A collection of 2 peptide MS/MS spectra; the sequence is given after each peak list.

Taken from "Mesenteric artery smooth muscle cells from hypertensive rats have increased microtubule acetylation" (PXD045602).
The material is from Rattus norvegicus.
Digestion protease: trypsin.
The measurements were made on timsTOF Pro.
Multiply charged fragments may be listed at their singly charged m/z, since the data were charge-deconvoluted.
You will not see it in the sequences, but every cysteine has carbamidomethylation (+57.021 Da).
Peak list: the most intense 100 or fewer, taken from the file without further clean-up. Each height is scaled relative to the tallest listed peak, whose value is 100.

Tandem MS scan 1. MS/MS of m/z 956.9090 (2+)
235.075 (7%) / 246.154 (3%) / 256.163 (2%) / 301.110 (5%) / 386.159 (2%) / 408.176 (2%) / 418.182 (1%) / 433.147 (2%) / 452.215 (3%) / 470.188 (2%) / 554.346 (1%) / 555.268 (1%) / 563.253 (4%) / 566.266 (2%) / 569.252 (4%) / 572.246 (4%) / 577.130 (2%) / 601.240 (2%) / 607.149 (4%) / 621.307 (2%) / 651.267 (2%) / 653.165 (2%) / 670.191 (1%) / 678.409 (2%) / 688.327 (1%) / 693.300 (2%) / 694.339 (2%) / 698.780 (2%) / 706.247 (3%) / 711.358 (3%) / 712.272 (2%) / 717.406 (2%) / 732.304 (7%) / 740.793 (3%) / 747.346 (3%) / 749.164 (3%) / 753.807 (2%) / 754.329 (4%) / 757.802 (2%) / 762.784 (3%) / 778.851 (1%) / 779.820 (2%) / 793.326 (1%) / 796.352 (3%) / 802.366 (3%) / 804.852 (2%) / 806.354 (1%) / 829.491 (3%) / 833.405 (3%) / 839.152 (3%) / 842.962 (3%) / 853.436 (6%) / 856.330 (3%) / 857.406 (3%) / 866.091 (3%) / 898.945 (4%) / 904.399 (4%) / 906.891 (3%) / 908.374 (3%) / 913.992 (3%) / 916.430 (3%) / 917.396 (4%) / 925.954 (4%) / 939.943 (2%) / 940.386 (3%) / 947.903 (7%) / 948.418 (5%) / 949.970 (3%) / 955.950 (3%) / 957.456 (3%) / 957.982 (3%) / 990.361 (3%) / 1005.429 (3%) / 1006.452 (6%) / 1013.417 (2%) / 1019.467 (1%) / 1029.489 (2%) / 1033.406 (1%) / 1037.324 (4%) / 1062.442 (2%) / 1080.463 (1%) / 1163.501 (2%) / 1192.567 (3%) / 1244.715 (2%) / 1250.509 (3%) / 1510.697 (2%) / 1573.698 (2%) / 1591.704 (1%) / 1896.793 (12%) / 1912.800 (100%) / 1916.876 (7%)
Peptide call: M(ox)SSLQTEDTATYYCAR
Conf.: good, 90%
Error: +2.9 ppm | Bonds covered: 10 of 15 | Neutral mass: 1911.803 Da | Residues whose order the peaks leave open: M1-S2, L4-Q5, T6-E7, Y13-C14, A15-R16
Interpreted peaks: 1912.800 [p]; 235.075 [b2]; 947.903 [p-H2O^2]; 732.304 [y5]; 569.252 [y4]; 563.253 [b5]; 904.399 [y7]; 1005.429 [y8]; 908.374 [b8]; 246.154 [y2]; 796.352 [y13^2]; 1573.698 [y13-H2O]; 1062.442 [b10-H2O]; 1163.501 [b11-H2O]; 1591.704 [y13]; 1080.463 [b10]; 793.326 [b7]

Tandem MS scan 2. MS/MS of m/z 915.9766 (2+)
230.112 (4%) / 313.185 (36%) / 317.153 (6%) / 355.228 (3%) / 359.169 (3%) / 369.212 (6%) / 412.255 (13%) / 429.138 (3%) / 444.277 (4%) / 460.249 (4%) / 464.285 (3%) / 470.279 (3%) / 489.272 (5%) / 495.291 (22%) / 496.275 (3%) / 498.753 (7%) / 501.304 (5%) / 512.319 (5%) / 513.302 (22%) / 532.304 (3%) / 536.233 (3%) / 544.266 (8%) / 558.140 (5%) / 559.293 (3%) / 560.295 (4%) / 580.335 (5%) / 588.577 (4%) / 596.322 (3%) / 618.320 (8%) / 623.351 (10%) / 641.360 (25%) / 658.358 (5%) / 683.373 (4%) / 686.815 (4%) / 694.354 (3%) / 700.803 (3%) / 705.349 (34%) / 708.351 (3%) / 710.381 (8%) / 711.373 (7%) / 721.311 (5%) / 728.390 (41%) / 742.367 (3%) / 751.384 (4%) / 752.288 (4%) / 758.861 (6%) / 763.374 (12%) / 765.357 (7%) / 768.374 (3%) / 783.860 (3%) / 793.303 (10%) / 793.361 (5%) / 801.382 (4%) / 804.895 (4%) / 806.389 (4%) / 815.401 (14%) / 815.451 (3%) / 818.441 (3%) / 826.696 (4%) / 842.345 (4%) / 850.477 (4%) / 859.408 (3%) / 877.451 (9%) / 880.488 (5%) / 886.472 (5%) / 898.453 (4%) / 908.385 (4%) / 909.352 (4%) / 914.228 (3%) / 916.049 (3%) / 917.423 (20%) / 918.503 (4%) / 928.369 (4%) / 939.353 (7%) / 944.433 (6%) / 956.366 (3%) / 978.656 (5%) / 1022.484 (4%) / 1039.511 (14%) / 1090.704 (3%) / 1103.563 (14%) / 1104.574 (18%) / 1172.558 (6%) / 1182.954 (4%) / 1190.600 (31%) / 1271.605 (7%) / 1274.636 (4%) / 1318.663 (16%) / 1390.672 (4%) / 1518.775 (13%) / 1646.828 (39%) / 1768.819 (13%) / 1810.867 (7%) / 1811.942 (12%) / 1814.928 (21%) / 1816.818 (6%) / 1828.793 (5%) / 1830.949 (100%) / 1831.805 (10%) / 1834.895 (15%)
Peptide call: AIQVTQSPTSLSASLGDR
Conf.: firm, 99%
Error: -5.3 ppm | Bonds covered: 10 of 17 | Neutral mass: 1829.939 Da | Residues whose order the peaks leave open: A1-I2, P8-S10, A13-S14, L15-R18
Interpreted peaks: 1830.949 [p]; 728.390 [b7]; 1646.828 [y16]; 313.185 [b3]; 705.349 [y7]; 1190.600 [y12]; 641.360 [b6]; 513.302 [b5]; 495.291 [b5-H2O]; 1104.574 [y11 13C]; 1318.663 [y13]; 1103.563 [y11]; 815.401 [y16-NH3^2]; 1518.775 [y15]; 412.255 [b4]; 623.351 [b6-H2O]; 710.381 [b7-H2O]; 618.320 [y6]; 711.373 [b7-NH3]; 460.249 [y4]; 751.384 [y15-NH3^2]; 230.112 [int. TQ]; 818.441 [y8]; 496.275 [b5-NH3]